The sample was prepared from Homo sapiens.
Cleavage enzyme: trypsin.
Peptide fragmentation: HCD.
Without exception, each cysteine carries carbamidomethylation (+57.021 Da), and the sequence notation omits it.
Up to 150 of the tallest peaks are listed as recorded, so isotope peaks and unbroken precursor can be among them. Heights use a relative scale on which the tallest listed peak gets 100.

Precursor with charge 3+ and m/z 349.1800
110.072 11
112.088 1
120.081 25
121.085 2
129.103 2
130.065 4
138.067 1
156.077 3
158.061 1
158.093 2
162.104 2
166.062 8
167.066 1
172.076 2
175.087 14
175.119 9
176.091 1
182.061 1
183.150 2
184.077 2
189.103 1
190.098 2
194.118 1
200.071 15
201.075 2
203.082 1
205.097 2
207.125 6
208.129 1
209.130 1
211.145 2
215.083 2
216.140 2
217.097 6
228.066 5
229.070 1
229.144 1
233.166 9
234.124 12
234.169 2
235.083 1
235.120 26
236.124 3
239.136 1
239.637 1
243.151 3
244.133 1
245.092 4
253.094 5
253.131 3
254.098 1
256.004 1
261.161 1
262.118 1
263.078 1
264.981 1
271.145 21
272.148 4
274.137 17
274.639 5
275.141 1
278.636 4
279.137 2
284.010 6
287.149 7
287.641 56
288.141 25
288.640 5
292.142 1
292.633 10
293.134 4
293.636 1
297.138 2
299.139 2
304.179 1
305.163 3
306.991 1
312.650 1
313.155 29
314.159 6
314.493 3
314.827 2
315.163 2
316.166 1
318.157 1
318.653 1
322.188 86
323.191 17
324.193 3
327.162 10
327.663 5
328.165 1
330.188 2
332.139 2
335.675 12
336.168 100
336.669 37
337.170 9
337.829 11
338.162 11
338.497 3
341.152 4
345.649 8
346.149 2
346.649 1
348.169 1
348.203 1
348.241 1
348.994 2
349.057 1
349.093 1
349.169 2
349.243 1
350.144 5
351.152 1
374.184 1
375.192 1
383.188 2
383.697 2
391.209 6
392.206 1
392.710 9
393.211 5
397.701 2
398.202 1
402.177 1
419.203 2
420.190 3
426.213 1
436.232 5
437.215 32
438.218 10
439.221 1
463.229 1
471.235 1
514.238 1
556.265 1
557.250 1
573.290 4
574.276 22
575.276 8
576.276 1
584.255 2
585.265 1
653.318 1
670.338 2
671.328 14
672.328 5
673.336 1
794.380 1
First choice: NFLPHN[+0.9840]FR
Confidence: 99%
Mods: deamidation on N6 | Molecular formula: C49H68N14O12 | Calculated mass: 1044.5141 Da | Intensity explained: 63% | Neutral mass: 1044.518 Da | Order taken from the database: N1-F2
Interpreted peaks: Imm-H (110.07) | Imm-R-NH3 (112.09) | Imm-F (120.08) | Imm-F iso1 (121.09) | y1-NH3 (158.09) | y1 (175.12) | int LP-CO (183.15) | int PH-CO (207.13) | int PH-CO iso1 (208.13) | int LP (211.15) | int FL-CO (233.17) | a2 (234.12) | int FL-CO iso1 (234.17) | int PH (235.12) | int PH iso1 (236.12) | b2-NH3 (245.09) | int HN[+0.9840] (253.09) | int HN[+0.9840] iso1 (254.10) | int FL (261.16) | b2 (262.12) | y4 2+ (287.64) | y4 2+ iso1 (288.14) | y2-H2O (304.18) | b5 2+ (305.16) | y2 (322.19) | y2 iso1 (323.19) | y2 iso2 (324.19) | y5 2+ (336.17) | y5 2+ iso1 (336.67) | y5 2+ iso2 (337.17) | int LPH (348.20) | int PHN[+0.9840] (350.14) | y6 2+ (392.71) | y6 2+ iso1 (393.21) | y3-H2O (419.20) | y3-NH3 (420.19) | y3 (437.22) | y3 iso1 (438.22) | y3 iso2 (439.22) | int LPHN[+0.9840] (463.23) | y4-H2O (556.27) | y4-NH3 (557.25) | y4 (574.28) | y4 iso1 (575.28) | y4 iso2 (576.28) | y5 (671.33) | y5 iso1 (672.33) | y5 iso2 (673.34)